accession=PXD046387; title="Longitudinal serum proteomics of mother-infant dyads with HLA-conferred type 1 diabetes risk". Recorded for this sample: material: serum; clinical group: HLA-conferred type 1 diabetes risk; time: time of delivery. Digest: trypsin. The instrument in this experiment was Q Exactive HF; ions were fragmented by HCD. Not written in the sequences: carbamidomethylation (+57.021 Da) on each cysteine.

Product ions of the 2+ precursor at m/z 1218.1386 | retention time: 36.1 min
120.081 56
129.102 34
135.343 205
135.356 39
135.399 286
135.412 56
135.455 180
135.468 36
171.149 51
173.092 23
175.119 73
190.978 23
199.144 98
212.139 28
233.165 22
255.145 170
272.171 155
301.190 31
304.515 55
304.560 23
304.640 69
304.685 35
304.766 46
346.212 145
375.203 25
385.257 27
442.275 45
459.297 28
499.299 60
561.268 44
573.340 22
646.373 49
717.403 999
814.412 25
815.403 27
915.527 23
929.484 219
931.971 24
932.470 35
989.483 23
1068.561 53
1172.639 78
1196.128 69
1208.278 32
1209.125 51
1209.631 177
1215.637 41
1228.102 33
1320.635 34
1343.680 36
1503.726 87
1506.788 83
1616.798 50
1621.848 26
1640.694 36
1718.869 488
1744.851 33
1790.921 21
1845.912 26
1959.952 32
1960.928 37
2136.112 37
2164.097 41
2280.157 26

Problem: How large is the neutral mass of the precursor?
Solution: Mass (neutral) 2434.263 Da, computed as (m/z − 1.00728) × 2.

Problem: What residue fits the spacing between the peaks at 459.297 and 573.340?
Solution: A gap of 114.043 fits asparagine (N), residue mass 114.043.

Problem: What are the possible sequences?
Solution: VVFLNTQLCQFRPDAFGGLPR
Probability: 99%
Competing matches: none close

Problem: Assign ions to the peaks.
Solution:
717.403: y7
1718.869: b14
929.484: y9
1209.631: prec-NH3 2+
255.145: y2-NH3
272.171: y2
346.212: b3
199.144: b2
1503.726: y13-NH3
1506.788: b12
175.119: y1
499.299: y5
120.081: F immonium
1068.561: y10-NH3
171.149: a2
1209.125: prec-H2O 2+
1616.798: y14-NH3
646.373: y6
442.275: y4
1215.637: y11-NH3
2164.097: b19
2136.112: a19
1343.680: y12-NH3
932.470: y16 2+ 13C
1744.851: y15-NH3
1959.952: y17-NH3
459.297: b4
815.403: y8-NH3
385.257: y3
1845.912: y16-NH3
375.203: int(FLN)
931.971: y16 2+
915.527: b8
573.340: b5

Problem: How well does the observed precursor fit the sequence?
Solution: The theoretical value, m/z 1218.1363, yields a relative error of +1.9 ppm.